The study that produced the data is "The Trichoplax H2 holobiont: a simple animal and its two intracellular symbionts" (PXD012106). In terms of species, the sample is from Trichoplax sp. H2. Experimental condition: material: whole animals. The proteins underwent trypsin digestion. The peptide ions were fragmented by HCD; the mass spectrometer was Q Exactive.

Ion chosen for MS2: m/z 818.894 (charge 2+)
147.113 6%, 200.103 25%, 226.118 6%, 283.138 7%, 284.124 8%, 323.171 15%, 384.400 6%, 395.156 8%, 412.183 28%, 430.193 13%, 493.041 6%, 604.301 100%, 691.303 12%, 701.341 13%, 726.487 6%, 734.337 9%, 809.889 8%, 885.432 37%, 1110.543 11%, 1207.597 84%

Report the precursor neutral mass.
In daltons, 1635.773, from (m/z − 1.00728) × 2.

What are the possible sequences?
{"QATEPPQPSPQAEEK": "confident"}

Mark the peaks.
147.113	y1
701.341	y6
885.432	y8
1110.543	y10
1207.597	y11
200.103	b2
430.193	b4
283.138	b3-H2O
284.124	b3-NH3
412.183	b4-H2O
809.889	p-H2O++
226.118	int. PQ
323.171	int. PPQ

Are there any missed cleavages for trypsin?
No missed cleavages.

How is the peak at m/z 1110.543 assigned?
The peak at m/z 1110.543 belongs to y10, i.e. the last 10 residues (PQPSPQAEEK), charge 1+.